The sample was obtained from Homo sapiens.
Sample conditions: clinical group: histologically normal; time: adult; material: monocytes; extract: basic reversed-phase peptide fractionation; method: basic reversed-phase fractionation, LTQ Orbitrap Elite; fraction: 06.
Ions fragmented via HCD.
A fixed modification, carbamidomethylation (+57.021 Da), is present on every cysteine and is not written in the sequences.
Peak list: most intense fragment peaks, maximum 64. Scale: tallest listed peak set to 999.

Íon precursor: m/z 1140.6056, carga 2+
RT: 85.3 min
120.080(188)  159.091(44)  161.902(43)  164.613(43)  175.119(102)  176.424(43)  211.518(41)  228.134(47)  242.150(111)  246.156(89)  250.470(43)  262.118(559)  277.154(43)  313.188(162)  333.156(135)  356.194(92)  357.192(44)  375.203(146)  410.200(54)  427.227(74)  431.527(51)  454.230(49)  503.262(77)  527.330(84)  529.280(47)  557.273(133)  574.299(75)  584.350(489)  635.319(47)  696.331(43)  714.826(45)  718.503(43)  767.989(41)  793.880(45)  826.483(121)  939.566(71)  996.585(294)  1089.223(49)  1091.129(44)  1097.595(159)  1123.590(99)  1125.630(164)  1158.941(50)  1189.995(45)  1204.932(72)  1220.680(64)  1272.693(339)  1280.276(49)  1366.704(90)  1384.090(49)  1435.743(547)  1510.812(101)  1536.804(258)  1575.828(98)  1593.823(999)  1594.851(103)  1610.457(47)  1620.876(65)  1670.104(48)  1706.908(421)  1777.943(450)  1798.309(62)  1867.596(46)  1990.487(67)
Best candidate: FNLQALGTYFEGLLEGPALAR
Confidence: 0.99
Competing matches: -
Monoisotopic mass: 2279.1950 Da | Explained intensity: 74% | Bonds covered: 16 of 20 | Organism: Homo sapiens | Observed mass: 2279.197 Da | Order taken from the database: F1-N2, L14-E15, P17-L19
Assigned peaks:
  175.119 y1
  246.156 y2
  527.330 y5
  584.350 y6
  826.483 y8
  939.566 y9
  996.585 y10
  1125.630 y11
  1272.693 y12
  1435.743 y13
  1536.804 y14
  1593.823 y15
  1706.908 y16
  1777.943 y17
  262.118 b2
  375.203 b3
  503.262 b4
  574.299 b5
  1575.828 y15-H2O
  357.192 b3-H2O
  557.273 b5-NH3
  228.134 internal NL
  242.150 internal LQ
  313.188 internal LQA
  356.194 internal NLQ
  427.227 internal NLQA
  120.080 imm F